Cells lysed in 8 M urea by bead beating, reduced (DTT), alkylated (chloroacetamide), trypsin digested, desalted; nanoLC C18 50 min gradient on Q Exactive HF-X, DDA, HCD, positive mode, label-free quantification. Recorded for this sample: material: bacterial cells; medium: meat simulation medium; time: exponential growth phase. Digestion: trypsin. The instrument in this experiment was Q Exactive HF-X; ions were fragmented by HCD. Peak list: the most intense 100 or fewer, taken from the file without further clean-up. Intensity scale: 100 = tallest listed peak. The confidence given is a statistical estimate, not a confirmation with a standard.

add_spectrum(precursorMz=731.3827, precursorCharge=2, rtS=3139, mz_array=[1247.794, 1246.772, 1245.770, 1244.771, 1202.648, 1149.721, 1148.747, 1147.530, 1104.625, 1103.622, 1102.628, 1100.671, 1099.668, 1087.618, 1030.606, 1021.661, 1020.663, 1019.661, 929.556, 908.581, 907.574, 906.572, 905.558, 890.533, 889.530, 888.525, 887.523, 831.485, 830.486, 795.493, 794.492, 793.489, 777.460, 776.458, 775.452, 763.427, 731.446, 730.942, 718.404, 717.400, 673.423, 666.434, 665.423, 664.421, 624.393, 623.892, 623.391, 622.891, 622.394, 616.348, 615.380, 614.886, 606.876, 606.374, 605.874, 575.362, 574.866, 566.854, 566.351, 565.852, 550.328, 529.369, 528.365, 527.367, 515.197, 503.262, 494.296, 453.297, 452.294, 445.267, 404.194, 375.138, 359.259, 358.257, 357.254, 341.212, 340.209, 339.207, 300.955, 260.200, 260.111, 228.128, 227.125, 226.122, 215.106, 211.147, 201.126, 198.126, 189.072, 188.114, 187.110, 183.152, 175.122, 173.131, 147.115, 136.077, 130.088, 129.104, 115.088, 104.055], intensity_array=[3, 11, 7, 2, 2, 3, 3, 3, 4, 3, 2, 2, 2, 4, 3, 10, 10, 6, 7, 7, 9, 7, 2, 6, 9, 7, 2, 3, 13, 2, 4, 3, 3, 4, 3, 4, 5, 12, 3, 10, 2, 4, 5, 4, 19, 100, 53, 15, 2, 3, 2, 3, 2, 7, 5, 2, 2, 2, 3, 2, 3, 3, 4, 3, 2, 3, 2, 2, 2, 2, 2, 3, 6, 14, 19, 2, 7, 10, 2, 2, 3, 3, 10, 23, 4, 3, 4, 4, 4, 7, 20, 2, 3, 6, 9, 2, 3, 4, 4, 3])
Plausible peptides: {"MGADGTVLTLVNDR": "90%"}
Modifications: none
Precursor error: +14.7 ppm
Share of listed intensity explained: 11%
Fragment ions:
175.122 → y1
404.194 → y3
503.262 → y4
616.348 → y5
717.400 → y6
830.486 → y7
929.556 → y8
1030.606 → y9
1087.618 → y10
1202.648 → y11
189.072 → b2
260.111 → b3
375.138 → b4
515.197 → b6-H2O
104.055 → Imm-M
718.404 → y6 iso1
831.485 → y7 iso1